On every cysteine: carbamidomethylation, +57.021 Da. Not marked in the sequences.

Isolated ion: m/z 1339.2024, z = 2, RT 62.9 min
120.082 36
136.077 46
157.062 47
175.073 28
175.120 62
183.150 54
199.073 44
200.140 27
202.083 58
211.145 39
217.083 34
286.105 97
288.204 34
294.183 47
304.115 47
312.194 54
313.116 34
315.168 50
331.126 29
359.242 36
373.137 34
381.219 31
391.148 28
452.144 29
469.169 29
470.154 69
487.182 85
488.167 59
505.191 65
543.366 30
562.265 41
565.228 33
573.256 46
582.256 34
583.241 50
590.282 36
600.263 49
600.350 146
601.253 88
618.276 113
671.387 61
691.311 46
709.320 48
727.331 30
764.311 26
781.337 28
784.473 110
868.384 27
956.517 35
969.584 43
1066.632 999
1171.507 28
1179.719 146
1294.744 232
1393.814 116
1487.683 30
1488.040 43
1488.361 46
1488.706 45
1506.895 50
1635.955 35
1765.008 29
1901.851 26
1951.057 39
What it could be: {"FYTESVWEELVDLPPETVLAALR": "99%"}
Elemental formula: C125H189N27O38
Theoretical neutral mass: 2676.3687 Da
Share of listed intensity explained: 51%
Backbone bonds with an ion: 13 of 22
Protein's organism: Homo sapiens
Precursor neutral mass: 2676.390 Da
Peak identities:
Imm-F: 120.082
Imm-Y: 136.077
y1: 175.120
int(LP-CO): 183.150
int(ES-H2O): 199.073
int(LP): 211.145
int(ES): 217.083
y2: 288.204
y3: 359.242
y5: 543.366
b6-H2O: 709.320
b6: 727.331
y9: 969.584
y10: 1066.632
b9: 1171.507
y11: 1179.719
y12: 1294.744
y13: 1393.814
y14: 1506.895
y15: 1635.955
y16: 1765.008
y17: 1951.057

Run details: Sample from Homo sapiens. Ion dissociation was performed by HCD.